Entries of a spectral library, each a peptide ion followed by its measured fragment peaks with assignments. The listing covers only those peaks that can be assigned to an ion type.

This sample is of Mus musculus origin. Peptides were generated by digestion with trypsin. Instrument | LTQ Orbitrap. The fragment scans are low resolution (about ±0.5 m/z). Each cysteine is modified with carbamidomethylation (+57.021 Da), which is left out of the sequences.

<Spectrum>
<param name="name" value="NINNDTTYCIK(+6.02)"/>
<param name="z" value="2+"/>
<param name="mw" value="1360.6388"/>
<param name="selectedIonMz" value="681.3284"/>
<productMz>200.10 228.19 426.30 567.63 589.44 655.39 791.27 906.34 1020.40 1117.38 1134.30 1135.30 1192.41 1209.34</productMz>
<ab>85 157 182 185 123 98 181 201 180 168 999 306 106 102</ab>
<annotation>"a2" "b2" "y3" "y9(2+)" "y4" "b6-NH3" "y6" "y7" "y8" "y9-NH3" "y9" "y9 13C" "b10-NH3" "b10"</annotation>
</Spectrum>
Match confidence: 99%

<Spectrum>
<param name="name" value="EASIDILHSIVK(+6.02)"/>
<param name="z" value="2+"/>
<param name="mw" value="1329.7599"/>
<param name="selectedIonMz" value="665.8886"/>
<productMz>452.30 498.12 522.15 565.76 589.26 590.13 601.31 611.07 656.70 702.29 815.27 879.27 930.38 931.38</productMz>
<ab>52 35 29 86 71 17 44 31 999 64 52 29 98 17</ab>
<annotation>"y4" "b5-H2O" "y9(2+)" "y10(2+)" "y5" "y5 13C" "y11(2+)" "b6-H2O" "precursor-H2O(2+)" "y6" "y7" "b8" "y8" "y8 13C"</annotation>
</Spectrum>
Match confidence: 99%

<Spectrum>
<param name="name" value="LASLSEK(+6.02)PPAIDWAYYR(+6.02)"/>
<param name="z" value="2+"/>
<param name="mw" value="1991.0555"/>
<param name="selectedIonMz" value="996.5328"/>
<productMz>507.30 583.23 601.29 629.56 696.31 735.47 764.42 765.34 832.54 861.45 879.34 904.57 1160.62 1161.62 1228.52 1229.69 1239.57 1257.66 1258.62 1391.81 1392.83</productMz>
<ab>20 61 45 35 25 48 300 103 26 19 58 30 55 30 118 63 34 999 642 64 49</ab>
<annotation>"y3" "b6-H2O" "b6" "y10(2+)" "y11(2+)" "b7" "y5" "y5 13C" "b8" "y6-H2O" "y6" "y15(2+)" "y9" "y9 13C" "b12" "b12 13C" "y10-H2O" "y10" "y10 13C" "y11" "y11 13C"</annotation>
</Spectrum>
Match confidence: 99%